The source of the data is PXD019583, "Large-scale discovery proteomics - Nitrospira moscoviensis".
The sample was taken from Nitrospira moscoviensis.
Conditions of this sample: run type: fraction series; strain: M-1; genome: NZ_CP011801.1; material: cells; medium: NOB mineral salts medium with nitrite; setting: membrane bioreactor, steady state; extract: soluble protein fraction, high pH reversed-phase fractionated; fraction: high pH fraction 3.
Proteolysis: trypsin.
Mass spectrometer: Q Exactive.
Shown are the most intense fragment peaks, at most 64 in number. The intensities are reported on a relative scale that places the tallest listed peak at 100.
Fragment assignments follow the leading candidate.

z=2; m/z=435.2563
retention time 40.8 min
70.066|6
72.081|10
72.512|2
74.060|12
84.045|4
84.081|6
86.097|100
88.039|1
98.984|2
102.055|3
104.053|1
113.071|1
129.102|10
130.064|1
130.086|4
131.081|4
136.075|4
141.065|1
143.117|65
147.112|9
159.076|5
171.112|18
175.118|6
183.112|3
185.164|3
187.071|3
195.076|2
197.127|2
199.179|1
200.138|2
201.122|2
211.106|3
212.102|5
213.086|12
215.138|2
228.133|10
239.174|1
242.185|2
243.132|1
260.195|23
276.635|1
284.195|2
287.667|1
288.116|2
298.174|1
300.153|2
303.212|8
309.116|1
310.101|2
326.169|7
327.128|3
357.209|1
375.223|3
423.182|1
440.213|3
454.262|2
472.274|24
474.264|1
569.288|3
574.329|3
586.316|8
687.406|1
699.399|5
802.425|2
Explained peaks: {"immonium P": 70.066, "immonium K-NH3": 84.081, "immonium L/I": 86.097, "immonium D": 88.039, "y1-H2O": 129.102, "y1-NH3": 130.086, "a2": 143.117, "y1": 147.112, "b2": 171.112, "internal-LN-CO": 200.138, "internal-NP": 212.102, "internal-PD": 213.086, "internal-LN": 228.133, "y2-H2O": 242.185, "y2": 260.195, "b3": 284.195, "internal-PDL": 326.169, "internal-NPD": 327.128, "y3-H2O": 357.209, "y3": 375.223, "internal-LNPD": 440.213, "y4-H2O": 454.262, "y4": 472.274, "y5-NH3": 569.288, "y5": 586.316, "y6": 699.399}
Best match: GLLNPDLK, 99%
Modified residues: none | Calculated mass: 868.5018 Da | Precursor mass error: -4.3 ppm | Matched intensity: 76% | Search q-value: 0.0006 | Taxon: Nitrospira moscoviensis | Precursor neutral mass: 868.498 Da